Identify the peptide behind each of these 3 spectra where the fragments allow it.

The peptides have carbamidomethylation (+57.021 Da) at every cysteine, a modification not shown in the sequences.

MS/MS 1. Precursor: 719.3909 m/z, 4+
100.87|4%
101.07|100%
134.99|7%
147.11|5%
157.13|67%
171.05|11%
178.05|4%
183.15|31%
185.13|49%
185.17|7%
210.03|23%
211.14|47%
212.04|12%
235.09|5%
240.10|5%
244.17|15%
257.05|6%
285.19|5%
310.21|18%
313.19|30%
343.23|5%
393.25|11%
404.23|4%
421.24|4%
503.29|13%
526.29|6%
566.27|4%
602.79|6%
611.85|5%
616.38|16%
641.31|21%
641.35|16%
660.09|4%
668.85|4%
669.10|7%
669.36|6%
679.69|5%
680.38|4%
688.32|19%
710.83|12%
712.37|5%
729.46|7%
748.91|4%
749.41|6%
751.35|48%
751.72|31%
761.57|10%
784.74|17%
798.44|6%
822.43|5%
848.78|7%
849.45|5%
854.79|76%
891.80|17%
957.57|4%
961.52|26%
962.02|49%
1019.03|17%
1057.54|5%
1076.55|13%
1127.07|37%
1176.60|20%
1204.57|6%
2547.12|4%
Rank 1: ALQPLVTDDPTQVHHHQEVILVQTR
How sure: near certain, 99%
Competing matches: nothing close
Mass error: +6.8 ppm; Share of listed intensity explained: 72%; Stretches of unproven order: A1-L2, P10-Q12, H16-Q17, E18-V19, Q23-R25
Ion assignments:
100.87|4% <unknown>
101.07|100% <imm Q>
134.99|7% <unknown>
147.11|5% <unknown>
157.13|67% <a2>
171.05|11% <unknown>
178.05|4% <unknown>
183.15|31% <PL-CO internal>
185.13|49% <b2>
185.17|7% <unknown>
210.03|23% <unknown>
211.14|47% <PL internal>
212.04|12% <unknown>
235.09|5% <unknown>
240.10|5% <unknown>
244.17|15% <unknown>
257.05|6% <unknown>
285.19|5% <a3>
310.21|18% <PLV internal>
313.19|30% <b3>
343.23|5% <unknown>
393.25|11% <unknown>
404.23|4% <y3>
421.24|4% <unknown>
503.29|13% <y4>
526.29|6% <PLVTD internal>
566.27|4% <unknown>
602.79|6% <unknown>
611.85|5% <y10^2+>
616.38|16% <y5>
641.31|21% <PLVTDD internal>
641.35|16% <y16^3+>
660.09|4% <unknown>
668.85|4% <unknown>
669.10|7% <unknown>
669.36|6% <unknown>
679.69|5% <y17^3+>
680.38|4% <y11^2+>
688.32|19% <unknown>
710.83|12% <unknown>
712.37|5% <unknown>
729.46|7% <y6>
748.91|4% <y12^2+>
749.41|6% <y12^2+ iso1>
751.35|48% <unknown>
751.72|31% <y19^3+>
761.57|10% <unknown>
784.74|17% <y20^3+>
798.44|6% <y13^2+>
822.43|5% <y21^3+>
848.78|7% <unknown>
849.45|5% <unknown>
854.79|76% <y22^3+>
891.80|17% <unknown>
957.57|4% <y8>
961.52|26% <y16^2+>
962.02|49% <y16^2+ iso1>
1019.03|17% <y17^2+>
1057.54|5% <unknown>
1076.55|13% <y18^2+>
1127.07|37% <y19^2+>
1176.60|20% <y20^2+>
1204.57|6% <unknown>
2547.12|4% <unknown>

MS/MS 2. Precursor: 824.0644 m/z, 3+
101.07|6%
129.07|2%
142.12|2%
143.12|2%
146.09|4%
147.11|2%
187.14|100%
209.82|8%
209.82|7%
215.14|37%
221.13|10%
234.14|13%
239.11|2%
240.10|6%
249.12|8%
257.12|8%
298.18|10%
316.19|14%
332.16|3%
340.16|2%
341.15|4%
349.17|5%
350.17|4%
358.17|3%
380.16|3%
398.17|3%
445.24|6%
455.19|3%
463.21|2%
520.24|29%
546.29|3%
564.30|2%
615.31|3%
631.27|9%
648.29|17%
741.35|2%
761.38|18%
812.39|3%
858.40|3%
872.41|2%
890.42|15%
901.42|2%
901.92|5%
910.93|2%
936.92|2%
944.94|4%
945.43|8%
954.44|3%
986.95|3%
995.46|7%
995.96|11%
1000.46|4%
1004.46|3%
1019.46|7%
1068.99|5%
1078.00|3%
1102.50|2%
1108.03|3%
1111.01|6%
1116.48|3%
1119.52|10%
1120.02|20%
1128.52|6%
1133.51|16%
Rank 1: ADQ[+0.9840]RTITFTSSKNEELQGNDSK
How sure: toss-up, 60%
Competing matches: ADQRTITFTSSKNEELQGNDSK at M+1 (long shot, 20%)
Ion assignments for the leading candidate:
101.07|6% <imm Q>
129.07|2% <unknown>
142.12|2% <unknown>
143.12|2% <unknown>
146.09|4% <unknown>
147.11|2% <y1>
187.14|100% <unknown>
209.82|8% <unknown>
209.82|7% <unknown>
215.14|37% <unknown>
221.13|10% <unknown>
234.14|13% <y2>
239.11|2% <unknown>
240.10|6% <unknown>
249.12|8% <unknown>
257.12|8% <unknown>
298.18|10% <TIT-H2O internal>
316.19|14% <TIT internal>
332.16|3% <TFT-H2O internal>
340.16|2% <unknown>
341.15|4% <unknown>
349.17|5% <y3>
350.17|4% <TFT internal>
358.17|3% <unknown>
380.16|3% <unknown>
398.17|3% <unknown>
445.24|6% <unknown>
455.19|3% <b4-NH3>
463.21|2% <y4>
520.24|29% <y5>
546.29|3% <unknown>
564.30|2% <unknown>
615.31|3% <unknown>
631.27|9% <y6-NH3>
648.29|17% <y6>
741.35|2% <unknown>
761.38|18% <y7>
812.39|3% <unknown>
858.40|3% <unknown>
872.41|2% <y8-H2O>
890.42|15% <y8>
901.42|2% <unknown>
901.92|5% <unknown>
910.93|2% <unknown>
936.92|2% <unknown>
944.94|4% <unknown>
945.43|8% <unknown>
954.44|3% <unknown>
986.95|3% <unknown>
995.46|7% <unknown>
995.96|11% <unknown>
1000.46|4% <unknown>
1004.46|3% <unknown>
1019.46|7% <y9>
1068.99|5% <unknown>
1078.00|3% <unknown>
1102.50|2% <unknown>
1108.03|3% <unknown>
1111.01|6% <unknown>
1116.48|3% <y10-NH3>
1119.52|10% <unknown>
1120.02|20% <unknown>
1128.52|6% <unknown>
1133.51|16% <y10>

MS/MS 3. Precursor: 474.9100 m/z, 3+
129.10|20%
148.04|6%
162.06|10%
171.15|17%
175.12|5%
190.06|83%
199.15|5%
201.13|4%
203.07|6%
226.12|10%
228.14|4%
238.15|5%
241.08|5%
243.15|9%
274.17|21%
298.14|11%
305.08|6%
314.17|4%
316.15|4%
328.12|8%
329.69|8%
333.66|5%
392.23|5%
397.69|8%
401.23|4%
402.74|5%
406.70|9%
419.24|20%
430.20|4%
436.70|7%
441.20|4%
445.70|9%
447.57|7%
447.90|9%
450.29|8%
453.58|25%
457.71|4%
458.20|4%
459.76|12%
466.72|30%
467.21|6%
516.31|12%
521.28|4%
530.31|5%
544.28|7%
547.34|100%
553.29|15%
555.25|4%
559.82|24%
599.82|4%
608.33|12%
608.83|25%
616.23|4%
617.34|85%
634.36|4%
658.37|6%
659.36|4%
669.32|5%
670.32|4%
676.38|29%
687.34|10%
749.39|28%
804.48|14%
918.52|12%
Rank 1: [+42.0106]-M[+15.9949]DSLNKEPFRK
How sure: near certain, 99%
Competing matches: nothing close
Mass error: +7.6 ppm; Share of listed intensity explained: 70%; Stretches of unproven order: F9-K11
Ion assignments:
129.10|20% <y1-H2O>
148.04|6% <unknown>
162.06|10% <a1>
171.15|17% <unknown>
175.12|5% <unknown>
190.06|83% <b1>
199.15|5% <unknown>
201.13|4% <SL internal>
203.07|6% <DS internal>
226.12|10% <unknown>
228.14|4% <LN internal>
238.15|5% <unknown>
241.08|5% <b2-CH4SO>
243.15|9% <NK internal>
274.17|21% <y4^2+>
298.14|11% <DSL-H2O internal>
305.08|6% <b2>
314.17|4% <unknown>
316.15|4% <DSL internal>
328.12|8% <b3-CH4SO>
329.69|8% <y5-H2O^2+>
333.66|5% <unknown>
392.23|5% <unknown>
397.69|8% <unknown>
401.23|4% <PFR internal>
402.74|5% <y6^2+>
406.70|9% <unknown>
419.24|20% <unknown>
430.20|4% <DSLN internal>
436.70|7% <unknown>
441.20|4% <b4-CH4SO>
445.70|9% <unknown>
447.57|7% <unknown>
447.90|9% <unknown>
450.29|8% <y3>
453.58|25% <prec-CH4SO^3+>
457.71|4% <unknown>
458.20|4% <unknown>
459.76|12% <y7^2+>
466.72|30% <unknown>
467.21|6% <unknown>
516.31|12% <y8^2+>
521.28|4% <unknown>
530.31|5% <y4-NH3>
544.28|7% <unknown>
547.34|100% <y4>
553.29|15% <unknown>
555.25|4% <b5-CH4SO>
559.82|24% <y9^2+>
599.82|4% <unknown>
608.33|12% <y10-H2O^2+>
608.83|25% <y10-NH3^2+>
616.23|4% <unknown>
617.34|85% <y10^2+>
634.36|4% <unknown>
658.37|6% <y5-H2O>
659.36|4% <y5-NH3>
669.32|5% <unknown>
670.32|4% <unknown>
676.38|29% <y5>
687.34|10% <unknown>
749.39|28% <unknown>
804.48|14% <y6>
918.52|12% <y7>

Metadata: Taxonomy: Homo sapiens. Fragmented using HCD.